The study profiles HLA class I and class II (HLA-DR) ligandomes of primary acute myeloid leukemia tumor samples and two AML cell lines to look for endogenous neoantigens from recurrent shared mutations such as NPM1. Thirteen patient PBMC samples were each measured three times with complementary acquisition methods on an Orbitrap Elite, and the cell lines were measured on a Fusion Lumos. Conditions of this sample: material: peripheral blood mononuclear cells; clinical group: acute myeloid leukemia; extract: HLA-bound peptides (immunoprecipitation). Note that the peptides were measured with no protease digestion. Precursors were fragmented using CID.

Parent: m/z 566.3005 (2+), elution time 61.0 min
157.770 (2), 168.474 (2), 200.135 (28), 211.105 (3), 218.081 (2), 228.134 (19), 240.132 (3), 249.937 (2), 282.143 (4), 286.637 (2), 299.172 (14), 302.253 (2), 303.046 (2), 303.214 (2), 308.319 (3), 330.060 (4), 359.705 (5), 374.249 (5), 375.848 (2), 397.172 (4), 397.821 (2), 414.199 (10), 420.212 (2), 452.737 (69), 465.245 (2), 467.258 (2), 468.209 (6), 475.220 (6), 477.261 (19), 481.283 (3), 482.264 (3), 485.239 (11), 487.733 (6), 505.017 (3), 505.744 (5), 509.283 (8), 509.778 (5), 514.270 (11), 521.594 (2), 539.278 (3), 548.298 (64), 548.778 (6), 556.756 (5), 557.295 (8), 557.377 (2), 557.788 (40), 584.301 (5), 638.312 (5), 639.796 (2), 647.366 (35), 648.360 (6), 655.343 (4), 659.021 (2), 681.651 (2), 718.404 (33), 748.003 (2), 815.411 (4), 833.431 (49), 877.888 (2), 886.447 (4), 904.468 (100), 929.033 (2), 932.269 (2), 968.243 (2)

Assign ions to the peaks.
303.214: y2 +KR
374.249: y3 +A
477.261: y4 +C
548.298: y5 +A
647.366: y6 +V
718.404: y7 +A
359.705: y7^2
833.431: y8 +D
904.468: y9 +A
452.737: y9^2
509.283: y10^2 +I
228.134: b2 +NI
299.172: b3 +A
414.199: b4 +D
485.239: b5 +A
584.301: b6 +V
655.343: b7 +A
211.105: b2-17
282.143: b3-17
397.172: b4-17
468.209: b5-17
638.312: b7-17
557.295: prec-18^2
557.788: prec-17^2

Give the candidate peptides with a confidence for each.
NIADAVACAKR
Estimated confidence: firm
Could also be: none found